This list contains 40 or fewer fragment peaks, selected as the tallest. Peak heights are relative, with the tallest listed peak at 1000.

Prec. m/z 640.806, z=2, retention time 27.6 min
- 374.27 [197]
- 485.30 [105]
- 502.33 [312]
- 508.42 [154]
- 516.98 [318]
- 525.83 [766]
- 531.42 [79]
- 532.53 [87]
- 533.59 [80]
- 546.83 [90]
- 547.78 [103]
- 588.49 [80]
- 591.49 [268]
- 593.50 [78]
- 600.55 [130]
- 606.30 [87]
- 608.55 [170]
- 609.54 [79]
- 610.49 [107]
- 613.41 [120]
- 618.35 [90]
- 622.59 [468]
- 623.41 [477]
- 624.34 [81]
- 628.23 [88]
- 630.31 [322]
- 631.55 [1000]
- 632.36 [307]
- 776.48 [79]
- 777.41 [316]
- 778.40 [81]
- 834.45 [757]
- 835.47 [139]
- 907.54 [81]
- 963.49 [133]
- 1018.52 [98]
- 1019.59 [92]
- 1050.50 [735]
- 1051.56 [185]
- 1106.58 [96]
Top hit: VMSEGFQQAQR (99%)
Theoretical neutral mass: 1279.5979 Da | Matched intensity: 62% | Bond coverage: 9 of 10
Labelled peaks: y3 = 374.27, y4-NH3 = 485.30, y4 = 502.33, y9++ = 525.83, y10++ = 591.49, y5-NH3 = 613.41, y5 = 630.31, parent-H2O++ = 631.55, y6 = 777.41, y6 isotope = 778.40, y7 = 834.45, y7 isotope = 835.47, b8 = 907.54, y8 = 963.49, y9 = 1050.50, y9 isotope = 1051.56, b10 = 1106.58

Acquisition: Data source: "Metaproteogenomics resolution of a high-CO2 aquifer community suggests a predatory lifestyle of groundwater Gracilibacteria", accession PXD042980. Conditions of this sample: organism: groundwater microbial community; material: filtered groundwater biomass; setting: high-CO2 cold-water geyser groundwater; extract: SDS protein extract, in-gel tryptic digest. The protein sample was treated with trypsin for digestion. The peptide ions were fragmented by CID; the mass spectrometer was LTQ Orbitrap Elite. Fragment tolerance: 0.5 m/z.